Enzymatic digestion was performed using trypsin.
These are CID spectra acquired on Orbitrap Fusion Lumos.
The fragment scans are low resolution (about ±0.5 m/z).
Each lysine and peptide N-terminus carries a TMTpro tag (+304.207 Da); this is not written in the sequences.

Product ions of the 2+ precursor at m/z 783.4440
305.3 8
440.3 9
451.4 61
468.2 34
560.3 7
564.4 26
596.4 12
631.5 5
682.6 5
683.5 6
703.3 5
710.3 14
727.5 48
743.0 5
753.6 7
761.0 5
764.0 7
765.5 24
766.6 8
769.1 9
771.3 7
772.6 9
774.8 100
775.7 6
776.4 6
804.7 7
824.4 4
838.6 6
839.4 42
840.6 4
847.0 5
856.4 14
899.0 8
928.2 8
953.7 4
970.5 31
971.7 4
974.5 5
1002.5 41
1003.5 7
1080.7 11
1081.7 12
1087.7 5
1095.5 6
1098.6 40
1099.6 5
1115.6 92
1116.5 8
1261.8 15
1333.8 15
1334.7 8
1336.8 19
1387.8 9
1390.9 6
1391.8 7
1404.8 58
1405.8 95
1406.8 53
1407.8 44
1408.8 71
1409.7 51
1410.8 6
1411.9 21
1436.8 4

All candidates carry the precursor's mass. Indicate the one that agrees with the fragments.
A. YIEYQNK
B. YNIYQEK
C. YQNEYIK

Final answer: C, YQNEYIK. The counts of b and y ions that match are 6 for A, 4 for B and 12 for C.

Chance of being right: 0.99
Fragment annotation: 451.4 is y1 | 564.4 is y2 | 727.5 is y3 | 856.4 is y4 | 970.5 is y5 | 1098.6 is y6 | 468.2 is b1 | 596.4 is b2 | 710.3 is b3 | 839.4 is b4 | 1002.5 is b5 | 1115.6 is b6 | 838.6 is y4-H2O | 1080.7 is y6-H2O | 1081.7 is y6-NH3 | 440.3 is a1 | 974.5 is a5 | 1087.7 is a6 | 774.8 is precursor-H2O++ | 840.6 is b4 M+1 | 971.7 is y5 M+1 | 1003.5 is b5 M+1 | 1099.6 is y6 M+1 | 1116.5 is b6 M+1